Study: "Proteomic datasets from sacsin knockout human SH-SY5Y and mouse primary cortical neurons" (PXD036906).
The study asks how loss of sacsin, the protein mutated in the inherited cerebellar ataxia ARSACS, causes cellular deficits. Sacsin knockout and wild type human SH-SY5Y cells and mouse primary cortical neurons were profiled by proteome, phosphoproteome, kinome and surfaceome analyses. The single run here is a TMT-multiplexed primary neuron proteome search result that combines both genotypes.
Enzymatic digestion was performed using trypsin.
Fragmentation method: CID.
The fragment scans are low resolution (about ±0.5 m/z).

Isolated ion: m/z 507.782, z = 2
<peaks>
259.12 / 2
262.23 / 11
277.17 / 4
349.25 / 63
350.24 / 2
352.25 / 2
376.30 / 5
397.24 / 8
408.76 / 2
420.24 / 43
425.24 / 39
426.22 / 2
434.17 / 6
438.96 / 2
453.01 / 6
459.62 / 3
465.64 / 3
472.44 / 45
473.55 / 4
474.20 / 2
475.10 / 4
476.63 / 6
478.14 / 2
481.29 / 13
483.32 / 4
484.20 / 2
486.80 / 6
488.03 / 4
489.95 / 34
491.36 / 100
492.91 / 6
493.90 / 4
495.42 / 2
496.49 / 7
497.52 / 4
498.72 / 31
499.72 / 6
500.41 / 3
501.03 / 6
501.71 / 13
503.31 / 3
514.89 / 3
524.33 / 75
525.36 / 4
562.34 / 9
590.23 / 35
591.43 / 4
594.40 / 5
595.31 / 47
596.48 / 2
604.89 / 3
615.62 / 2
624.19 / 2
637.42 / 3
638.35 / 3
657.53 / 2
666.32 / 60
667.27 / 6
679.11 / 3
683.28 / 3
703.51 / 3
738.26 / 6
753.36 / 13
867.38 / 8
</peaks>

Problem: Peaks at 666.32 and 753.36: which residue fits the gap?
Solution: The two peaks differ by 87.04; this matches serine (S), residue mass 87.03.

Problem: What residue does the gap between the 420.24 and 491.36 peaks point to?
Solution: The difference is 71.12, which corresponds to alanine (A), residue mass 71.04.

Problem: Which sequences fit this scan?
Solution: [TMT6plex]-FFAASSR - high

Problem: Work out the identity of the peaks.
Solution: {"491.36": "y5", "524.33": "b2", "349.25": "y3 or a1", "666.32": "b4", "595.31": "b3", "420.24": "y4", "498.72": "precursor-H2O 2+", "753.36": "b5", "262.23": "y2", "667.27": "b4 M+1", "525.36": "b2 M+1", "474.20": "y5-NH3", "596.48": "b3 M+1"}

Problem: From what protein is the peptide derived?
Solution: 1,4-alpha-glucan-branching enzyme (Gbe1, Q9D6Y9), residues 256 to 262 (not unique: other genes encoding it, 1).

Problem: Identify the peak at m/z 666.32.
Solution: m/z: 666.32 | Ion: b4 | Description: the first 4 residues (FFAA), charge 1+

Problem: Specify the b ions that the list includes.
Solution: b2, b3, b4 and b5.